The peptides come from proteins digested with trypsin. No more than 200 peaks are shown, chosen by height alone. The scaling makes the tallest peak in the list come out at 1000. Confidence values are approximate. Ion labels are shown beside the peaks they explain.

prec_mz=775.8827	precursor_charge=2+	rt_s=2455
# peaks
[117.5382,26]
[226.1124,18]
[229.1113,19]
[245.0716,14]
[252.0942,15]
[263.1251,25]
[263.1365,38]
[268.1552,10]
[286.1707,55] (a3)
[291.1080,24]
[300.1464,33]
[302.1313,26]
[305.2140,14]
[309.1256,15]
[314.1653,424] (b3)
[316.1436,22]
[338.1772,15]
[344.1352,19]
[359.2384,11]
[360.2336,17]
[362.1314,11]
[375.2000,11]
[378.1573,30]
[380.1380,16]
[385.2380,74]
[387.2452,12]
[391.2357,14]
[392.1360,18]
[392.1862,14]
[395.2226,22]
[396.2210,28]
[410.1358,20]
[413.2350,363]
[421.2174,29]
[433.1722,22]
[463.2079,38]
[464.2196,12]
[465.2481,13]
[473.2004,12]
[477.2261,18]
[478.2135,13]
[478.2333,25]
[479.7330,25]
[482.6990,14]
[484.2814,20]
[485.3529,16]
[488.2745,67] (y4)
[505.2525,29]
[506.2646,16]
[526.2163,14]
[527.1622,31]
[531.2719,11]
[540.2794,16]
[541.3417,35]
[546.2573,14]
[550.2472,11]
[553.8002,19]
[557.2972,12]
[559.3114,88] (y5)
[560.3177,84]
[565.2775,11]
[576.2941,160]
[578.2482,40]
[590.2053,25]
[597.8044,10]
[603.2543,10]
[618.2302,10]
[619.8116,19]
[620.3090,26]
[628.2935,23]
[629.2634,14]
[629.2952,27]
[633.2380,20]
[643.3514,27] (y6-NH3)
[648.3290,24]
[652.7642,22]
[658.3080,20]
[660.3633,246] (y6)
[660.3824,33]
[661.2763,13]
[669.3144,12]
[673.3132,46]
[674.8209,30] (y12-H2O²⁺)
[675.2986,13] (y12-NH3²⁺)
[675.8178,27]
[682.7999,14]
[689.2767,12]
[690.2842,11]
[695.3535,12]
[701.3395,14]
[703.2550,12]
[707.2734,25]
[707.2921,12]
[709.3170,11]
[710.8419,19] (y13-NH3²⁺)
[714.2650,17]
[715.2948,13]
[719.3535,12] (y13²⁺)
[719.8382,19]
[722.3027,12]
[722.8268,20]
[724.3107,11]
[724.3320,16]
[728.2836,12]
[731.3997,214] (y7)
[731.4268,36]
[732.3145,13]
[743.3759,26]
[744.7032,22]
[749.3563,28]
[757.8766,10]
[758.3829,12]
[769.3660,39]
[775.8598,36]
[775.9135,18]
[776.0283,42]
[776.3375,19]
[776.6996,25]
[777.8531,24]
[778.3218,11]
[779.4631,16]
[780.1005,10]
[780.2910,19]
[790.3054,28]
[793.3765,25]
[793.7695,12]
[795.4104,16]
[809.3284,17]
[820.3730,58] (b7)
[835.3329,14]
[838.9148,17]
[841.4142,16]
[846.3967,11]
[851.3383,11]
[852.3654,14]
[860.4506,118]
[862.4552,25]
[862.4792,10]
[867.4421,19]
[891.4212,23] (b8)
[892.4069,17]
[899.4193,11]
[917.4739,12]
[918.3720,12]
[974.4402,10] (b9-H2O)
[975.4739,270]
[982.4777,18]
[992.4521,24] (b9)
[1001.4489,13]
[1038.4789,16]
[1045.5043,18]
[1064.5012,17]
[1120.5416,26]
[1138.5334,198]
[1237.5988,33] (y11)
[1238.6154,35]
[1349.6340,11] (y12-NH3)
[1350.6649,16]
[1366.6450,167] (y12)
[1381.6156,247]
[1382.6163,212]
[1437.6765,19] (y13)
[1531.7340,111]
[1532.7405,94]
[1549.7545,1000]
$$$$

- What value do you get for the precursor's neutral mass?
  A neutral mass of 1549.751 Da follows from (m/z − 1.00728) × 2.

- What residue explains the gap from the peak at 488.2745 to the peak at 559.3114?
  The two peaks differ by 71.0369; this matches alanine (A), residue mass 71.0371.

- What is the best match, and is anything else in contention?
  1) IAEIYDDATAAEIR - 0.99